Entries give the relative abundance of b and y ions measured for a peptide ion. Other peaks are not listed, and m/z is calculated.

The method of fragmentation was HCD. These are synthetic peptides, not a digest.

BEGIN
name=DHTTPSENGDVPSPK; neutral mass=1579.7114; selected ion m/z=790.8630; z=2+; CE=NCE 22
           n          m/z         相対強度           帰属
           1      244.166            7           y2
           2      253.093           59           b2
           3      354.141           23           b3
           4      428.250           19           y4
           5      455.188           48           b4
           6      527.319           22           y5
           7      563.772            5      y11(2+)
           8      733.350           19      y14(2+)
           9      813.410            7           y8
          10      882.359            3           b8
          11     1029.485            4          y10
          12     1054.407           18          b10
          13     1126.537          100          y11
          14     1153.476           18          b11
          15     1227.585           33          y12
          16     1328.633           42          y13
          17     1337.560            6          b13
END

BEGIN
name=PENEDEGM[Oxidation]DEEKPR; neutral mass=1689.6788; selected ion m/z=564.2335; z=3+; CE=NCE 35
           n          m/z         相対強度           帰属
           1      175.119           11           y1
           2      200.637            4       y3(2+)
           3      227.103           72           b2
           4      265.158            4       y4(2+)
           5      272.172          100           y2
           6      329.680            7       y5(2+)
           7      341.146           22           b3
           8      387.193           14       y6(2+)
           9      400.267           44           y3
          10      460.711           12       y7(2+)
          11      470.188           17           b4
          12      489.221           34       y8(2+)
          13      529.309           51           y4
          14      553.743           22       y9(2+)
          15      585.215           29           b5
          16      611.256           24      y10(2+)
          17      658.352           35           y5
          18      675.778           19      y11(2+)
          19      714.258           12           b6
          20      732.799           65      y12(2+)
          21      771.279           21           b7
          22      773.379           62           y6
          23      797.320           36      y13(2+)
          24      920.414            7           y7
          25      977.436           24           y8
          26     1033.342            6           b9
          27     1106.478            7           y9
          28     1221.505           11          y10
END

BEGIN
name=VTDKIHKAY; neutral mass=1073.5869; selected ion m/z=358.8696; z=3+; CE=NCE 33
           n          m/z         相対強度           帰属
           1      182.081          100           y1
           2      201.123            9           b2
           3      253.118           46           y2
           4      259.640            6       y4(2+)
           5      380.229           52       y6(2+)
           6      381.213           91           y3
           7      437.743           34       y7(2+)
           8      488.267           57       y8(2+)
           9      518.272           97           y4
          10      631.356           43           y5
          11      759.451           27           y6
          12      874.478           12           y7
END

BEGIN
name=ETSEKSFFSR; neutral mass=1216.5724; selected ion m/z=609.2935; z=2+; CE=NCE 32
           n          m/z         相対強度           帰属
           1      175.119           15           y1
           2      231.098            8           b2
           3      262.151            9           y2
           4      318.130            3           b3
           5      386.211           13       y6(2+)
           6      409.219           12           y3
           7      447.172            1           b4
           8      450.732            3       y7(2+)
           9      494.248           29       y8(2+)
          10      544.772           26       y9(2+)
          11      556.288           27           y4
          12      643.320          100           y5
          13      771.415           52           y6
          14      900.457           21           y7
          15      987.489           41           y8
          16     1088.537            4           y9
END